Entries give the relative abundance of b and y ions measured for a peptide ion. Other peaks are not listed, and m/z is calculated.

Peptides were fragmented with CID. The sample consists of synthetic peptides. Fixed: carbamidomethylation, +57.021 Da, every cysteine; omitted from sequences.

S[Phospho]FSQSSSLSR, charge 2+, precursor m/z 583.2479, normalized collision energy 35
175.119	9	y1
262.151	38	y2
275.153	2	y5^2
315.074	48	b2
375.235	22	y3
382.698	1	y7^2
402.106	18	b3
426.215	10	y8^2
462.267	44	y4
499.749	9	y9^2
530.165	38	b4
549.299	42	y5
617.197	26	b5
636.331	100	y6
704.229	9	b6
764.390	49	y7
791.261	3	b7
851.422	68	y8
904.345	9	b8
991.377	18	b9

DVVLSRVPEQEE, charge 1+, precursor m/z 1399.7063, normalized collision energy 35
631.257	10	y5
670.388	12	b6
730.325	2	y6
769.457	6	b7
886.427	3	y7
973.458	4	y8
995.552	28	b9
1086.543	3	y9
1123.611	5	b10
1185.611	4	y10
1252.653	24	b11
1284.679	100	y11

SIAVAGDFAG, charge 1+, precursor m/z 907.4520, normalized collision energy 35
371.229	2	b4
442.266	5	b5
466.193	1	y5
499.287	2	b6
537.230	13	y6
614.314	12	b7
636.299	14	y7
707.336	14	y8
761.383	52	b8
820.420	3	y9
832.420	100	b9

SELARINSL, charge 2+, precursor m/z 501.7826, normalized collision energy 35
217.082	59	b2
219.134	29	y2
279.156	2	b5^2
330.166	22	b3
333.177	14	y3
337.203	1	y6^2
392.719	4	b7^2
393.745	38	y7^2
401.203	23	b4
436.235	100	b8^2
446.261	21	y4
458.267	17	y8^2
557.304	27	b5
602.362	29	y5
670.388	34	b6
673.399	50	y6
784.431	48	b7
786.483	98	y7
871.463	20	b8

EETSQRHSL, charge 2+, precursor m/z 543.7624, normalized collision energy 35
219.134	14	y2
356.193	10	y3
414.720	19	y7^2
434.699	33	b7^2
478.215	100	b8^2
479.241	14	y8^2
512.294	10	y4
640.353	5	y5
727.385	5	y6
731.332	10	b6
828.432	10	y7
868.391	14	b7

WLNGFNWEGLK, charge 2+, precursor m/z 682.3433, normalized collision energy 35
300.171	18	b2
317.218	9	y3
414.214	6	b3
446.261	8	y4
447.229	1	y7^2
471.235	2	b4
532.762	6	y9^2
589.304	3	y10^2
618.303	7	b5
632.340	8	y5
732.346	3	b6
746.383	18	y6
893.452	11	y7
918.426	2	b7
950.473	31	y8
1047.468	9	b8
1064.516	100	y9
1177.600	5	y10
1217.574	8	b10

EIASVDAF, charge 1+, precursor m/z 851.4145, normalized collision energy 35
314.171	5	b3
352.150	5	y3
401.203	6	b4
451.219	8	y4
500.271	27	b5
538.251	24	y5
609.288	24	y6
615.298	45	b6
686.336	100	b7

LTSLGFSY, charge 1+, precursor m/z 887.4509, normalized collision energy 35
269.113	3	y2
302.171	3	b3
415.255	8	b4
416.182	6	y3
472.277	16	b5
473.203	13	y4
586.287	48	y5
619.345	100	b6
673.319	90	y6
706.377	73	b7
774.367	13	y7

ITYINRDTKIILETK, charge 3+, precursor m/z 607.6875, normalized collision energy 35
215.139	5	b2
248.160	17	y2
302.189	3	y5^2
377.203	4	y3
378.202	5	b3
381.219	2	b6^2
422.779	6	y7^2
438.732	3	b7^2
473.303	66	y8^2
489.256	2	b8^2
490.287	11	y4
491.286	6	b4
530.816	4	y9^2
553.304	10	b9^2
665.888	13	y11^2
666.388	12	b11^2
716.455	38	y6
722.930	31	b12^2
761.430	8	b6
787.451	58	b13^2
803.962	100	y13^2
837.975	14	b14^2
844.550	6	y7
854.486	41	y14^2
876.457	48	b7
945.598	2	y8
977.505	5	b8
1060.625	2	y9
1105.600	2	b9

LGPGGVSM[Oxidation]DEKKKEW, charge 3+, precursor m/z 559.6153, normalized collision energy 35
481.751	27	y7^2
598.784	27	y9^2
676.829	45	y11^2
705.340	27	y12^2
753.867	55	y13^2
782.377	100	y14^2

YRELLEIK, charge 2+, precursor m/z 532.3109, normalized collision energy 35
260.197	29	y2
320.172	2	b2
389.239	3	y3
402.716	1	b6^2
449.214	2	b3
502.324	2	y4
562.298	2	b4
615.408	2	y5
675.382	9	b5
744.450	3	y6
804.425	100	b6
917.509	28	b7

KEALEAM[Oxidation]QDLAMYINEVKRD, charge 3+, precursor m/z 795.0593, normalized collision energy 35
258.145	6	b2
290.146	6	y2
329.182	6	b3
380.701	6	y6^2
418.241	6	y3
437.243	6	y7^2
442.266	9	b4
517.309	22	y4
518.775	16	y8^2
571.309	16	b5
573.279	9	b10^2
584.295	16	y9^2
608.798	12	b11^2
619.814	9	y10^2
642.346	16	b6
646.352	22	y5
674.318	12	b12^2
676.356	25	y11^2
733.869	12	y12^2
755.849	12	b13^2
760.395	56	y6
869.413	3	b15^2
871.416	16	y14^2
873.479	41	y7
906.935	34	y15^2
917.440	6	b8
933.934	16	b16^2
971.456	56	y16^2
983.468	3	b17^2
1027.998	34	y17^2
1032.467	25	b9
1036.542	41	y8
1063.516	78	y18^2
1125.567	3	b19^2
1128.038	100	y19^2
1145.551	6	b10
1167.583	25	y9
1216.588	12	b11
1238.620	16	y10
1347.628	19	b12
1351.704	3	y11